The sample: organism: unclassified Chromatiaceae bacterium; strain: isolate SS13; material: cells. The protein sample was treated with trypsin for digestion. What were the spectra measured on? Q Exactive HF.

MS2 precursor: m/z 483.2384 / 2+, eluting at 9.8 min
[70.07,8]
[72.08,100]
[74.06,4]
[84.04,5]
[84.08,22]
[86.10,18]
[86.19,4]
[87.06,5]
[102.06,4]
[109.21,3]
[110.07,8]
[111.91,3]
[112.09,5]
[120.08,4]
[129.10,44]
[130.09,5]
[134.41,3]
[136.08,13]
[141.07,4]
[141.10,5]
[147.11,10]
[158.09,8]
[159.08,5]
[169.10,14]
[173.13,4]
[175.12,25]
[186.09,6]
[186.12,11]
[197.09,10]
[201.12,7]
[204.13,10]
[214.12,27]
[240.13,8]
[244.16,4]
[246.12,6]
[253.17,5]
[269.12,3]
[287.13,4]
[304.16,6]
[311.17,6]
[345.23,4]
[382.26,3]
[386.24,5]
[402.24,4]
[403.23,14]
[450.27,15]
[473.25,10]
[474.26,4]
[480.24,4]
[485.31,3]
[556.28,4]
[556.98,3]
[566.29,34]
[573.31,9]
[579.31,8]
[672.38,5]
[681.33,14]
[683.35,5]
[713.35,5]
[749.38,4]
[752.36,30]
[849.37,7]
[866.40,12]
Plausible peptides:
1) VNADYVER, 0.99
Modifications: none | Bond coverage: 7 of 7 | Stretches of unproven order: none
Labelled peaks: 175.12 y1 | 304.16 y2 | 403.23 y3 | 566.29 y4 | 681.33 y5 | 752.36 y6 | 866.40 y7 | 214.12 b2 | 158.09 y1-17 | 287.13 y2-17 | 849.37 y7-17 | 197.09 b2-17 | 186.12 a2 | 186.09 internal-NA | 72.08 Imm-V | 84.04 Imm-E-18 | 87.06 Imm-N | 102.06 Imm-E | 112.09 Imm-R-17 | 136.08 Imm-Y